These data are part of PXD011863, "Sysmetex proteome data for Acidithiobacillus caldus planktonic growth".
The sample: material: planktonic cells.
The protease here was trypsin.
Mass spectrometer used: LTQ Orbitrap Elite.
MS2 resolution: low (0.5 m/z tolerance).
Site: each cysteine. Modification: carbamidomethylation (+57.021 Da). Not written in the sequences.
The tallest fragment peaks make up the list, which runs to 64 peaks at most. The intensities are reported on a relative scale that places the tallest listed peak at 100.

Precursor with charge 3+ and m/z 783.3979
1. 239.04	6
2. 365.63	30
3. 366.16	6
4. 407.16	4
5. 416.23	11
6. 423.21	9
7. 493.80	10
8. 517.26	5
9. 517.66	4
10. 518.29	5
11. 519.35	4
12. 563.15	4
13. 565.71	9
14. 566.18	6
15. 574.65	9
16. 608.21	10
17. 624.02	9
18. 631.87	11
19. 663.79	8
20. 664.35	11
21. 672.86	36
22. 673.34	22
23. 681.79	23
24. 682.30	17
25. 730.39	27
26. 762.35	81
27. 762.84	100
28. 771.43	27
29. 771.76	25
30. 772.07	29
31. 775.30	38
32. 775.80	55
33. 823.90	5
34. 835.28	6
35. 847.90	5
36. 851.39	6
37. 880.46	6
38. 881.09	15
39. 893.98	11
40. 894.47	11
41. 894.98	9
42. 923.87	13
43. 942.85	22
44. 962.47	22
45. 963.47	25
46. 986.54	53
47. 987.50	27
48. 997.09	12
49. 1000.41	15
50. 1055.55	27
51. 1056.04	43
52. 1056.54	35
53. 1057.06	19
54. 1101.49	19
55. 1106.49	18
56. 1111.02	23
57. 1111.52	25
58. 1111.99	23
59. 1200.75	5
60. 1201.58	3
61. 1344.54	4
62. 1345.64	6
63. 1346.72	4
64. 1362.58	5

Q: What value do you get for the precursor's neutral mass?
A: A neutral mass of 2347.172 Da follows from (m/z − 1.00728) × 3.

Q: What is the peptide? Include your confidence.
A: HTWHSVERDLTPELQGMLAK 99%

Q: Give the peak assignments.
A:
mz,ion
986.54,y9
493.80,y9^2
1200.75,y11
893.98,y16^2
962.47,y17^2
1055.55,y18^2
1106.49,y19^2
239.04,b2
517.26,b8^2
574.65,b9^2
1362.58,b11
681.79,b11^2
851.39,b14^2
1101.49,b19^2
407.16,b3-H2O
1345.64,b11-NH3
672.86,b11-H2O^2
1000.41,b17-H2O^2
730.39,b12^2 or b6-H2O
987.50,y9 13C
1201.58,y11 13C
1346.72,b11-NH3 13C